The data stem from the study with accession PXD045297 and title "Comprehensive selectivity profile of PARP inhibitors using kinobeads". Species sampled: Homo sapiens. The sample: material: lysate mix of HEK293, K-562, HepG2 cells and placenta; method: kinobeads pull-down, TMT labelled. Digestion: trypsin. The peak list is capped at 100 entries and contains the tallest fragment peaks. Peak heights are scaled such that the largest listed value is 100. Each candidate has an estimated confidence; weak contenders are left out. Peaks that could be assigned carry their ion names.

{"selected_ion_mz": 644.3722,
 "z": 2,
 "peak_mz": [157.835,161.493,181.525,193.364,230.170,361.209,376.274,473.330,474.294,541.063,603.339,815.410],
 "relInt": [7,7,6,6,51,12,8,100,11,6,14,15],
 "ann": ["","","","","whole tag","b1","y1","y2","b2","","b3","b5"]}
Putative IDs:
1) [+229.1629]-MLEPDPK[+229.1629] 99%
Mods: a TMT 6/10/11-plex tag on the N-terminus and a TMT 6/10/11-plex tag on K7; Elemental formula: C52[13C]8H100N10[15N]2O16S; Calculated monoisotopic mass: 1286.7310 Da; Error: -0.9 ppm; Backbone bonds with an ion: 5 of 6; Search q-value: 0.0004; Neutral mass: 1286.730 Da